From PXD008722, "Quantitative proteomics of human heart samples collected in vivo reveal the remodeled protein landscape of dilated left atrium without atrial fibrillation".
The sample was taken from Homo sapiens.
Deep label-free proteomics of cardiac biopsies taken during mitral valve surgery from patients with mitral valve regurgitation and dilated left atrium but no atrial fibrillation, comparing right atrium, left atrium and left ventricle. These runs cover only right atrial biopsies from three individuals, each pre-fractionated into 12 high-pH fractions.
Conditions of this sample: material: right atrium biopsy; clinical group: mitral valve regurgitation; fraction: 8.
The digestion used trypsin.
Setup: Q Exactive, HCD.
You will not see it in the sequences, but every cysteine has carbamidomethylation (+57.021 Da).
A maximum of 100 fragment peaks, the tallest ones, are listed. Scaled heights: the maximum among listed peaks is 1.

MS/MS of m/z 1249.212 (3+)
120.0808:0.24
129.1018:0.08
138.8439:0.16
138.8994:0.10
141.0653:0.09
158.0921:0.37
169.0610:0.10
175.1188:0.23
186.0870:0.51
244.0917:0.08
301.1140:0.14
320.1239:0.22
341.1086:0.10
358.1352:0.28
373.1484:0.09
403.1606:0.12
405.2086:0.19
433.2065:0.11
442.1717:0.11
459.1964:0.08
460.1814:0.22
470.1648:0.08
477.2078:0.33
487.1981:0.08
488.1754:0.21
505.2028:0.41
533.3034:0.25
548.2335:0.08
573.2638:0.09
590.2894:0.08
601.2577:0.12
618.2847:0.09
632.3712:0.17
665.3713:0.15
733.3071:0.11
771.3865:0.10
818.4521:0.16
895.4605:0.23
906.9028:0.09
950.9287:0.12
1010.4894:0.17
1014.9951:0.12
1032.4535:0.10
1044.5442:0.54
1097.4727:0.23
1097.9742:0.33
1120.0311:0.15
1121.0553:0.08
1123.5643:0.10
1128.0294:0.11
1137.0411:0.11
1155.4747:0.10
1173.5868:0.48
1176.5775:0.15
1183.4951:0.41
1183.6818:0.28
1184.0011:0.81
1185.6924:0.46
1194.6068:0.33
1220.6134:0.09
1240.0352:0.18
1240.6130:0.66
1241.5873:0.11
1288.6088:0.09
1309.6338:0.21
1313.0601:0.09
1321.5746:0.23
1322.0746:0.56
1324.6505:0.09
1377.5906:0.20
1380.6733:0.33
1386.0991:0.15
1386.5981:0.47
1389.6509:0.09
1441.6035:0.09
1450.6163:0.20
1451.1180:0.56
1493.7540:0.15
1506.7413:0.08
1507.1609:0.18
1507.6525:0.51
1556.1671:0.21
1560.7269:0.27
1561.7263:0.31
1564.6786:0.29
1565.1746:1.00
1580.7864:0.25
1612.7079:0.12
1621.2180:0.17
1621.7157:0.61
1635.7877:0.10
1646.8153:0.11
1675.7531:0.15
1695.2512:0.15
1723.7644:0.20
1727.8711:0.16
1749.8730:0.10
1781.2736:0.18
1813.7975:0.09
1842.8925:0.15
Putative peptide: NADGFIDLEEYIGDMYSHDGNTDEPEWVKTER, probability 0.99
Explained intensity: 64% | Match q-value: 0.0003 | Taxon: Homo sapiens | Precursor neutral mass: 3744.614 Da | Order taken from the database: N1-A2, G13-D14, M15-S17, G20-N21, P25-E26, T30-E31
Peak annotations: Imm-F 120.0808, a2 158.0921, b2-NH3 169.0610, y1 175.1188, b2 186.0870, internal-ADG 244.0917, b3 301.1140, internal-DGF 320.1239, b4-NH3 341.1086, b4 358.1352, y3 405.2086, internal-DGFI 433.2065, a5 477.2078, b5-H2O 487.1981, b5-NH3 488.1754, b5 505.2028, y4 533.3034, a6 590.2894, b6-NH3 601.2577, b6 618.2847, y5 632.3712, b7 733.3071, y6 818.4521, y15++ 906.9028, y8 1044.5442, y18++ 1097.4727, y18++ isotope 1097.9742, y9 1173.5868, y20++ 1183.4951, y20++ isotope 1184.0011, y21++ 1240.0352, y10 1288.6088, y22-NH3++ 1313.0601, y22++ 1321.5746, y22++ isotope 1322.0746, y23-NH3++ 1377.5906, y23++ 1386.0991, y11 1389.6509, y24-H2O++ 1441.6035, y24++ 1450.6163, y24++ isotope 1451.1180, y25++ 1507.1609, y25++ isotope 1507.6525, y26-NH3++ 1556.1671, y13 1560.7269, y13 isotope 1561.7263, y26++ 1564.6786, y26++ isotope 1565.1746, y27-NH3++ 1612.7079, y27++ 1621.2180, y27++ isotope 1621.7157, y14 1675.7531